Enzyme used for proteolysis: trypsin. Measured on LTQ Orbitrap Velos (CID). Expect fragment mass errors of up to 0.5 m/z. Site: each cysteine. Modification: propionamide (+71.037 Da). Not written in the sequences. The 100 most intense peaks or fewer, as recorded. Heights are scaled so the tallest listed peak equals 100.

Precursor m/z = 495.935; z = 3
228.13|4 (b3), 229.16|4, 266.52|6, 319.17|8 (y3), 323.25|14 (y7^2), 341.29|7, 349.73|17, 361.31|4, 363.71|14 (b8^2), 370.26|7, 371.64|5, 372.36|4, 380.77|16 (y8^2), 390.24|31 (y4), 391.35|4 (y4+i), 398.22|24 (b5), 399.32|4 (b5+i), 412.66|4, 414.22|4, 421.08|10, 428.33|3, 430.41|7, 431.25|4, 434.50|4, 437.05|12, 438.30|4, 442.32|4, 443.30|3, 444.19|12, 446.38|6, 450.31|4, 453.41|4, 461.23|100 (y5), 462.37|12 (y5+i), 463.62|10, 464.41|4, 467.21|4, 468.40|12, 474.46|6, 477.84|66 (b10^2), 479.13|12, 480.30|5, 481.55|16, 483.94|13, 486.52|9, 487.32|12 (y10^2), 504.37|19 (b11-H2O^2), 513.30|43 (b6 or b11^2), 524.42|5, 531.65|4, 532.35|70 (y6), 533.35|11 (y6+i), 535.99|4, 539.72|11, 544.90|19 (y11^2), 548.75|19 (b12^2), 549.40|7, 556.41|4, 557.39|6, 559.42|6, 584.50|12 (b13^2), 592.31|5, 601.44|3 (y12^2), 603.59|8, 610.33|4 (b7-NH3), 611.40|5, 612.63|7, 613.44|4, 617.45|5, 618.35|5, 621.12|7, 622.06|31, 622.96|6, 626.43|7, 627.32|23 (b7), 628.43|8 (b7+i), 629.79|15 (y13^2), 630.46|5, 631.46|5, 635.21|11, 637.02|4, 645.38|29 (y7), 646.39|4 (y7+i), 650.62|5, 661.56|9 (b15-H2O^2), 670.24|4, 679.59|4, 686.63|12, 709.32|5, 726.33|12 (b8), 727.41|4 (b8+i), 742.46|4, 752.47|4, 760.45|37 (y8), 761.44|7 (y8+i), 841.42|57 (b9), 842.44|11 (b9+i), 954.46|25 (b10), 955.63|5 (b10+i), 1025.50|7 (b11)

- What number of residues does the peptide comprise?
  The peptide has 16 residues.

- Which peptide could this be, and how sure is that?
  1. AGVGLDNVDLAAATAK (99%)

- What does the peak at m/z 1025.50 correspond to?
  m/z 1025.50 is b11: the first 11 residues (AGVGLDNVDLA), charge 1+.

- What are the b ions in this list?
  b3, b5, b7, b8, b9, b10, b11, b12 and b13.